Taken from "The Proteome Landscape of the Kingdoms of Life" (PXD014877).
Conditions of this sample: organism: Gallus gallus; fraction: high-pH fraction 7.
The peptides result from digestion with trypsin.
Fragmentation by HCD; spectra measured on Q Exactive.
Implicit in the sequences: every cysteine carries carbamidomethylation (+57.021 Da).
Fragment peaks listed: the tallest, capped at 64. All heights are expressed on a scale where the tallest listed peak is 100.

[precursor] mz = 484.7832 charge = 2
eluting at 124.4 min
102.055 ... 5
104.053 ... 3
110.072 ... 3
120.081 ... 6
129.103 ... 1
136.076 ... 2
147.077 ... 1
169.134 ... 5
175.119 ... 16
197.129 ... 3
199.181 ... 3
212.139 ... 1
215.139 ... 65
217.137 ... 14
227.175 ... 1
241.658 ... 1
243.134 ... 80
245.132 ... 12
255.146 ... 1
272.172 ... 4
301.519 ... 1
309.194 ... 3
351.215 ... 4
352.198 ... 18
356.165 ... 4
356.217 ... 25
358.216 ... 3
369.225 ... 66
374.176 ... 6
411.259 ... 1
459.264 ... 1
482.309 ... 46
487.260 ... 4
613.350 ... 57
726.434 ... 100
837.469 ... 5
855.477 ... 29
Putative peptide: IELMLPPR
Estimated confidence: 0.50
Runners-up: IEIMLPPR, probability 0.50
Identified fragments for the first candidate:
  175.119 y1 +R
  272.172 y2 +P
  369.225 y3 +P
  482.309 y4 +L
  241.658 y4²⁺
  613.350 y5 +M
  726.434 y6 +L
  855.477 y7 +E
  243.134 b2 +IE
  356.217 b3 +L
  487.260 b4 +M
  255.146 y2-NH3
  351.215 y3-H2O
  352.198 y3-NH3
  837.469 y7-H2O
  215.139 a2
  459.264 a4
  217.137 internal-LM-CO
  245.132 internal-LM
  356.165 internal-ELM-H2O
  358.216 internal-LML
  374.176 internal-ELM
  102.055 Imm-E
  104.053 Imm-M